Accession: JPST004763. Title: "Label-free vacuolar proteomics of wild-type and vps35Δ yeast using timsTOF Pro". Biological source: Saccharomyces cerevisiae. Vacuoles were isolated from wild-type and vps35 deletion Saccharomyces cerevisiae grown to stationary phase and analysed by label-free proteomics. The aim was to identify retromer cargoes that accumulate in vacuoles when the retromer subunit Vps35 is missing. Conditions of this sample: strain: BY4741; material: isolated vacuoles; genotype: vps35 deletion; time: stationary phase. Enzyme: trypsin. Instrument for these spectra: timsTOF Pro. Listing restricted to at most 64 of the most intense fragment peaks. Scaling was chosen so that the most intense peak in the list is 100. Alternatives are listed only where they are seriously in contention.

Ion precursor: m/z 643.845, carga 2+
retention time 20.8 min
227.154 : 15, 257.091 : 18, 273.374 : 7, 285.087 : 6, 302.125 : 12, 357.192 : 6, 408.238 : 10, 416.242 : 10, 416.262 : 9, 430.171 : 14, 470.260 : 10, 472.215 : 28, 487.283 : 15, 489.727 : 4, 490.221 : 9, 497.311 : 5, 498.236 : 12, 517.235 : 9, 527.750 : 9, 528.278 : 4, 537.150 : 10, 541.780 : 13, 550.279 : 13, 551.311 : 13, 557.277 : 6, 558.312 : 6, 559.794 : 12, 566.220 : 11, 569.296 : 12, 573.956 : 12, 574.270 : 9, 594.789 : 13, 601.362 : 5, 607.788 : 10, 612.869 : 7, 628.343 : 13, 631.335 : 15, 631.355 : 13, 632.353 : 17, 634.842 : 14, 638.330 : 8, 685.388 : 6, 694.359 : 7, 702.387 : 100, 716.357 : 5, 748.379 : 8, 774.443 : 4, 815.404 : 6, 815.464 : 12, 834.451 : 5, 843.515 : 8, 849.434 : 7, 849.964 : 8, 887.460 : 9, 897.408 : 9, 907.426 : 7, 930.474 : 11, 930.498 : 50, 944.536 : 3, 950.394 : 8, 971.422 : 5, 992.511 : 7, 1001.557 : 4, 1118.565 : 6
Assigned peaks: {"416.262": "y3 +IQR", "631.355": "y5 +SQ", "702.387": "y6 +A", "815.464": "y7 +I", "408.238": "y7++", "930.498": "y8 +D", "357.192": "b3 +GIW", "472.215": "b4 +D", "550.279": "y9-NH3++", "638.330": "b6-H2O", "634.842": "precursor-H2O++", "528.278": "IWDI internal"}
ID: GIWDIASQIQR (prob. 0.99)
Mods: none
Matched intensity: 36%
Source protein: N-acetyltransferase SLI1 (SLI1, P53304)
Residues: 338-348
Observed mass: 1285.675 Da